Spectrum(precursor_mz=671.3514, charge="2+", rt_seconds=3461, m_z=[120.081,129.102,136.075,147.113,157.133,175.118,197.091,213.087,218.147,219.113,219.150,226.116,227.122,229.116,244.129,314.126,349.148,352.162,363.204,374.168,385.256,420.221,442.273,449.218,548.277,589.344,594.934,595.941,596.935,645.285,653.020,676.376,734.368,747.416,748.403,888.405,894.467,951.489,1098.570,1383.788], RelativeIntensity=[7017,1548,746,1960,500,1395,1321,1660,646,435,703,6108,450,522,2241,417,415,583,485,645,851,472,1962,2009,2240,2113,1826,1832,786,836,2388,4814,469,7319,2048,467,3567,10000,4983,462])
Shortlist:
  GSVFGFASFGPIR (almost certain, 99%)
PTMs: none
Chemical formula: C64H92N16O16
Error: +0.4 ppm
Explained intensity: 66%
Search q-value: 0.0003
Precursor neutral mass: 1340.688 Da
Order taken from the database: G1-V3, P11-I12
What each peak is: 175.118: y1+, 385.256: y3+, 442.273: y4+, 589.344: y5+, 676.376: y6+, 747.416: y7+, 894.467: y8+, 951.489: y9+, 1098.570: y10+, 244.129: b3+, 226.116: b3-H2O+, 219.113: internal-FA, 352.162: internal-FGF, 120.081: imm(F)

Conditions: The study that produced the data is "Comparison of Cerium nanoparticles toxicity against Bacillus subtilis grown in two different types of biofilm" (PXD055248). Sample: Bacillus subtilis. Sample conditions: strain: NCIB3610. Proteins were proteolysed with trypsin. The data come from Q Exactive.